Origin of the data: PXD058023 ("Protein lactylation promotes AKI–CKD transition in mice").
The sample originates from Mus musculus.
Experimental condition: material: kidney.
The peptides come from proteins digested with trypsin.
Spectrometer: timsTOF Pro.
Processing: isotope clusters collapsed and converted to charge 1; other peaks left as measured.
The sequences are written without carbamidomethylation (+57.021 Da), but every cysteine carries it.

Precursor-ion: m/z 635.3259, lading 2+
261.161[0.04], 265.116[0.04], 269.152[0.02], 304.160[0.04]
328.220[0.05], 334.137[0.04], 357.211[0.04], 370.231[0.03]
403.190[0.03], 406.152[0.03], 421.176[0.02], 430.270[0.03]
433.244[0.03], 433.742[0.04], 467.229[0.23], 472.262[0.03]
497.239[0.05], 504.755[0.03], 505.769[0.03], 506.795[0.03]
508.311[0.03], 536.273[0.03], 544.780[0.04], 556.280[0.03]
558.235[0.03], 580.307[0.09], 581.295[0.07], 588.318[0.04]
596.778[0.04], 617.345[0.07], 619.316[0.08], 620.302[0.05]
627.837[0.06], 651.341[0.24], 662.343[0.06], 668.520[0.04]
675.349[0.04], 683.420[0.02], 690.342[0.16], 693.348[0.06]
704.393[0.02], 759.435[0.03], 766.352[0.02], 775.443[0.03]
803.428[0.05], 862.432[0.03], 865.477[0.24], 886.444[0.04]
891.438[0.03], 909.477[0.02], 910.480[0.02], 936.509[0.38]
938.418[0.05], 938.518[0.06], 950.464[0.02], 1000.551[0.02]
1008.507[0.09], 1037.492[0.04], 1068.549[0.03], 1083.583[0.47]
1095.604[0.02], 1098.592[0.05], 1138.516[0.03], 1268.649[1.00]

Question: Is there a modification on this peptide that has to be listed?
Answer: Yes, namely hydroxyisobutyrylation on K5.

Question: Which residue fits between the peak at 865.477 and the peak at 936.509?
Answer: Gap 71.032: alanine (A), residue mass 71.037.

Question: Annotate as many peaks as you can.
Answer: 304.160 y(2); 334.137 b(3); 357.211 internal AK(hib)A; 433.244 y(6)++; 467.229 y(3); 580.307 y(4); 619.316 b(5); 651.341 y(5); 690.342 b(6); 803.428 b(7); 865.477 y(6); 936.509 y(7); 1083.583 y(8)

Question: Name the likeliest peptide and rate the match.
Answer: DAFAK(hib)AIYER
Certainty: 90%

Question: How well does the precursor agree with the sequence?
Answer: The expected m/z is 635.3273, making the error -2.2 ppm.

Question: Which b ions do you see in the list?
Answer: b3, b5, b6 and b7.

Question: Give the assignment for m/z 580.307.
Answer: m/z 580.307 is labelled y(4), which refers to the last 4 residues (IYER), charge 1+.

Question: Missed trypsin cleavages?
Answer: Missed sites: 0.